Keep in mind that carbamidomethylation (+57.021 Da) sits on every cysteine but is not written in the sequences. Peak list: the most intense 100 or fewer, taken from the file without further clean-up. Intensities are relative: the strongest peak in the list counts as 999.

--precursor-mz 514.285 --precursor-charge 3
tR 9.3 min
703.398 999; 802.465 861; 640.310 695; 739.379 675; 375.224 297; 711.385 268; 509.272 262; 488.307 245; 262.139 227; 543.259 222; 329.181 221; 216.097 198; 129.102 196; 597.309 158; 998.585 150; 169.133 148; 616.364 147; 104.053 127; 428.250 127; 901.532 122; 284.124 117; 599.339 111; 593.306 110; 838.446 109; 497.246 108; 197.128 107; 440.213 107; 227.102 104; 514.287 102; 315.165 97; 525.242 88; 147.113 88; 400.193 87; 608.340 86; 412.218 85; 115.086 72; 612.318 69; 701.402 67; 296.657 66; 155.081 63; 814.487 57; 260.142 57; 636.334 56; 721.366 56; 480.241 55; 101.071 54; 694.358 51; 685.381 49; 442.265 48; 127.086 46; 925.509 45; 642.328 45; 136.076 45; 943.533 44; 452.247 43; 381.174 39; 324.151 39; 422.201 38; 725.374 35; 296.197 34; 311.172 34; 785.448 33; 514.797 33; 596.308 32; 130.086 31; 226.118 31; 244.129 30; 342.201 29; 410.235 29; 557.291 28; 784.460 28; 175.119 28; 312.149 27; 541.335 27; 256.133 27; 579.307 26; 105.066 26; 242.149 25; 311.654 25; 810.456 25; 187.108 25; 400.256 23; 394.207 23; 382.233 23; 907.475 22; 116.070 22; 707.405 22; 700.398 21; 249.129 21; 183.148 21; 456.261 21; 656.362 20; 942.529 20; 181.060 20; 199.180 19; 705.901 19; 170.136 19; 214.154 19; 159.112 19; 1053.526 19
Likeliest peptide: MKGPEPVVSQIIDK - very strong
Chemical formula: C68H117N17O21S
Share of listed intensity explained: 77%
Backbone bonds with an ion: 10 of 13
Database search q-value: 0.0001
Precursor neutral mass: 1539.833 Da
Order not fixed by the main ion series: M1-K2, G3-E5
Assigned peaks:
703.398 → y6
802.465 → y7
640.310 → b6
739.379 → b7
375.224 → y3
711.385 → a7
488.307 → y4
262.139 → y2
543.259 → b5
329.181 → SQI internal
216.097 → SQ internal
129.102 → y1-H2O
998.585 → y9
169.133 → PV-CO internal
616.364 → y5
104.053 → M immonium
428.250 → VSQI internal
901.532 → y8
284.124 → GPE internal
599.339 → y5-NH3
838.446 → b8
197.128 → PV internal
227.102 → PE internal
514.287 → precursor^3
315.165 → VSQ internal
525.242 → b5-H2O
147.113 → y1
412.218 → KGPE internal
612.318 → a6
155.081 → GP internal
260.142 → b2
721.366 → b7-H2O
101.071 → Q immonium
685.381 → y6-H2O
442.265 → y8-H2O^2
127.086 → GP-CO internal
381.174 → GPEP internal
296.197 → PVV internal
311.172 → SQI-H2O internal
130.086 → y1-NH3
244.129 → y2-H2O
342.201 → IID internal
784.460 → y7-H2O
312.149 → b6-NH3^2
242.149 → QI internal
311.654 → b6-H2O^2
810.456 → a8
187.108 → VS internal
907.475 → b9-H2O
170.136 → PV-CO internal M+1
214.154 → QI-CO internal
159.112 → VS-CO internal

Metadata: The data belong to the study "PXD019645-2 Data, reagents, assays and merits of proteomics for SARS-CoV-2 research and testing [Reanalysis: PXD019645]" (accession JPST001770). Cleavage enzyme: trypsin. Tandem mass spectra were obtained on Orbitrap Fusion Lumos.